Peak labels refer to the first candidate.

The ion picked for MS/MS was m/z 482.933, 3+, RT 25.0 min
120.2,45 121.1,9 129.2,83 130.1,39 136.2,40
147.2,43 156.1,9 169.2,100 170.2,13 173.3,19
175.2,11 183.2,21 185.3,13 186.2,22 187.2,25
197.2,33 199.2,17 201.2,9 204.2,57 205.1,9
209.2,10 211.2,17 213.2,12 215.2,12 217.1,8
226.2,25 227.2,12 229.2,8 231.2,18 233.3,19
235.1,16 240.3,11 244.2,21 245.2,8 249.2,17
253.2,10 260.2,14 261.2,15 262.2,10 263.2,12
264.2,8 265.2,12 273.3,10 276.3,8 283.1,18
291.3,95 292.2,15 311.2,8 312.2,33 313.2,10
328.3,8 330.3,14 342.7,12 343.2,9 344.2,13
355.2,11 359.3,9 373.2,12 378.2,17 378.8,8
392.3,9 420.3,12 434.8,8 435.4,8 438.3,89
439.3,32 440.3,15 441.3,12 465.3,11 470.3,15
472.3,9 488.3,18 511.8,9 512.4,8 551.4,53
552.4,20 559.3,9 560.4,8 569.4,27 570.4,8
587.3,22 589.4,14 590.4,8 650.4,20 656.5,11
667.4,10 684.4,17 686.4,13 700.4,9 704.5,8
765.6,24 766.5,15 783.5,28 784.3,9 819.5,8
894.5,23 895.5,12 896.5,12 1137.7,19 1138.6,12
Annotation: 147.2 y1 +K | 204.2 y2 +G | 291.3 y3 +S | 438.3 y4 +F | 551.4 y5 +I | 276.3 y5^2 | 650.4 y6 +V | 765.6 y7 +D | 894.5 y8 +E | 511.8 y9^2 +K | 1137.7 y10 +D | 569.4 y10^2 | 667.4 y12^2 +PV | 211.2 b2 +IP | 896.5 b8 | 129.2 y1-H2O | 186.2 y2-H2O | 187.2 y2-NH3 | 273.3 y3-H2O | 420.3 y4-H2O | 183.2 a2 | 120.2 F immonium | 439.3 y4 M+1 | 552.4 y5 M+1 | 766.5 y7 M+1 | 895.5 y8 M+1 | 1138.6 y10 M+1
Sequence: IPVDKEDVIFSGK (firm, 99%)
Modified residues: none; Elemental formula: C66H107N15O21; Calculated monoisotopic mass: 1445.7766 Da; Intensity explained: 43%; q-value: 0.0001; Species: Apis mellifera; Order not shown by the fragments: none

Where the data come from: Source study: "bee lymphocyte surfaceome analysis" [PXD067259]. Material from Apis mellifera was analysed. Conditions of this sample: material: hemocytes; extract: cell-surface tryptic shaving peptides. Enzyme used for proteolysis: trypsin. Mass spectrometer Orbitrap Exploris 240, fragmentation HCD. Low-resolution MS/MS; allow 0.5 m/z on fragment masses.